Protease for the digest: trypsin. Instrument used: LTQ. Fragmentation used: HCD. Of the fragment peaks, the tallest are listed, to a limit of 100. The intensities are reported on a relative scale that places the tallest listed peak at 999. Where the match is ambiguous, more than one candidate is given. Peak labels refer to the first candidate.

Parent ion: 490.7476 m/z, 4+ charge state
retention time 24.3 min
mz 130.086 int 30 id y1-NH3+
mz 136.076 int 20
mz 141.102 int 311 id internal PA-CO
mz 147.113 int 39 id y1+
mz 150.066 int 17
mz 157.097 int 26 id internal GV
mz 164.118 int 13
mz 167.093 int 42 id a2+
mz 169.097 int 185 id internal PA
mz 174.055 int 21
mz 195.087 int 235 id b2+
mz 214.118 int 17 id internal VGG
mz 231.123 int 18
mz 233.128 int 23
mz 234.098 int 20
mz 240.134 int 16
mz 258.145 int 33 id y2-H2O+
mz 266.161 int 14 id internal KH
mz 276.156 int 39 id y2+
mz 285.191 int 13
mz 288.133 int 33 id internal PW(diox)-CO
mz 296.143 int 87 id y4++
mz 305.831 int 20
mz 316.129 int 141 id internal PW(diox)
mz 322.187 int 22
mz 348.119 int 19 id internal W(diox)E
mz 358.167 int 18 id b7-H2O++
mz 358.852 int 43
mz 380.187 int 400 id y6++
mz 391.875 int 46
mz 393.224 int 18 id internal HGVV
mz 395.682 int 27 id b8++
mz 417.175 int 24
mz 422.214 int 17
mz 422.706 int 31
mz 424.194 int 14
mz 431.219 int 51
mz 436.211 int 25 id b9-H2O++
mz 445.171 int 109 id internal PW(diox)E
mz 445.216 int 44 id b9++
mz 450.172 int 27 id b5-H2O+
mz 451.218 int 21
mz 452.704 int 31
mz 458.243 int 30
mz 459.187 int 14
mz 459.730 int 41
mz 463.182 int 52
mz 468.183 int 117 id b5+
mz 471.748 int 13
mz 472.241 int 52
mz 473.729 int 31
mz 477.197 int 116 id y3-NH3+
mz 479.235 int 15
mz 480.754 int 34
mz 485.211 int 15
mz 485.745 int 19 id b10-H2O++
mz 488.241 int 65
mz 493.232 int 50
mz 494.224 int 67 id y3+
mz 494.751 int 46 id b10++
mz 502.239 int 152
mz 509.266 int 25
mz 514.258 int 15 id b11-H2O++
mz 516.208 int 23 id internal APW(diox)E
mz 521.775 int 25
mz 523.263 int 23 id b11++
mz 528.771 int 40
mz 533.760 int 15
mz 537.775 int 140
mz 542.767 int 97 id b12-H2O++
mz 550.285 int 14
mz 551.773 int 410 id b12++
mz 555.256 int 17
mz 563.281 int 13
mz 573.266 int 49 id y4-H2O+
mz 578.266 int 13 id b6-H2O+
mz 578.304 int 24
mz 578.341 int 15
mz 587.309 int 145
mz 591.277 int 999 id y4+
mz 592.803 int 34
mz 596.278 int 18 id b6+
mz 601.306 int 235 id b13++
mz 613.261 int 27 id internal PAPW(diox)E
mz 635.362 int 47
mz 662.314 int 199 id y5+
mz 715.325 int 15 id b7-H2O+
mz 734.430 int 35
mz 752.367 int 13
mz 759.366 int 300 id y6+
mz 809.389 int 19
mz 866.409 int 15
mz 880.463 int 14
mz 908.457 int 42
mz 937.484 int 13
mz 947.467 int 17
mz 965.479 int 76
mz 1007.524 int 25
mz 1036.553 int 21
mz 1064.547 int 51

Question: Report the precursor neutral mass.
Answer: Neutral mass: 1958.961 Da; formula: (m/z − 1.00728) × 4.

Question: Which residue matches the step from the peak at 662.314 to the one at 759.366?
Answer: With a residue mass of 97.053, proline (P) matches the gap of 97.052.

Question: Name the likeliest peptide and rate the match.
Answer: HGTGDKHGVVGGVPAPW(diox)EK - 90%

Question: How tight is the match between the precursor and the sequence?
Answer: Calculated m/z: 490.7472; error: +0.7 ppm.

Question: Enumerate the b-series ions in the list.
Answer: b2, b5, b6, b8, b9, b10, b11, b12 and b13.

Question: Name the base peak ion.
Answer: That peak, m/z 591.277, is y4+: the last 4 residues (PWEK), charge 1+.